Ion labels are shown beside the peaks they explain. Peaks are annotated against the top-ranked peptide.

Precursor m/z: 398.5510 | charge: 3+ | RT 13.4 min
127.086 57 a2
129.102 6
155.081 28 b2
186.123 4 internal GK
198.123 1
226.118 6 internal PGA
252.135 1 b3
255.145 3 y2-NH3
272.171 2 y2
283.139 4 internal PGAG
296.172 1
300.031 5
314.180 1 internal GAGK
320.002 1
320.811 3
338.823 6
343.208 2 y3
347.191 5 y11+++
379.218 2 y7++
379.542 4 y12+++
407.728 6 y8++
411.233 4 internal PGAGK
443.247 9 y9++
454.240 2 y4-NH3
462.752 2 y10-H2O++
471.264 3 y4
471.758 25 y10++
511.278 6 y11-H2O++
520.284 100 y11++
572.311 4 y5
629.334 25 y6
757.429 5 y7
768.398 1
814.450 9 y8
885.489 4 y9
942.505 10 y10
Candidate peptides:
#1 GPPGAGKGTQAPR, probability 99%
Mods: none
Elemental formula: C50H84N18O16
Mass error: -0.1 ppm
From protein: Adenylate kinase 2, mitochondrial (AK2, P54819)
Protein positions: 22-34
Organism: Homo sapiens
Precursor neutral mass: 1192.631 Da
Residues whose order the peaks leave open: P12-R13

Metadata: Material from Homo sapiens was analysed. Frag. method: HCD.